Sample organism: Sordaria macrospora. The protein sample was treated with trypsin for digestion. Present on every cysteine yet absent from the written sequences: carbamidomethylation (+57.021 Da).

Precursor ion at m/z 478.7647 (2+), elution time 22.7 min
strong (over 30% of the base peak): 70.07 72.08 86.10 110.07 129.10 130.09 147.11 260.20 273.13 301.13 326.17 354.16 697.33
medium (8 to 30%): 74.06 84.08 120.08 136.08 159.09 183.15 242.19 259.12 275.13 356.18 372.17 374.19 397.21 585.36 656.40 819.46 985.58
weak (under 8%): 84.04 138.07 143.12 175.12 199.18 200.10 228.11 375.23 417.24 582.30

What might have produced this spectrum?
* HYAPIDIK (almost certain)

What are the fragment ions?
- immonium P, 70.07
- immonium K-NH3, 84.08
- immonium L/I, 86.10
- immonium H, 110.07
- y1-H2O, 129.10
- y1-NH3, 130.09
- immonium Y, 136.08
- y1, 147.11
- y2-H2O, 242.19
- y2, 260.20
- a2, 273.13
- b2, 301.13
- internal PID, 326.17
- b3-H2O, 354.16
- b3, 372.17
- y3, 375.23
- internal APID, 397.21
- b5, 582.30
- y5, 585.36
- y6, 656.40
- b6, 697.33
- y7, 819.46

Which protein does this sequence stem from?
Pyrroloquinoline quinone-dependent pyranose dehydrogenase beta-propeller domain-containing protein (SMACR_09305, A0A8S8ZWW0), residues 334 to 341.

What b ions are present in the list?
b2, b3, b5 and b6.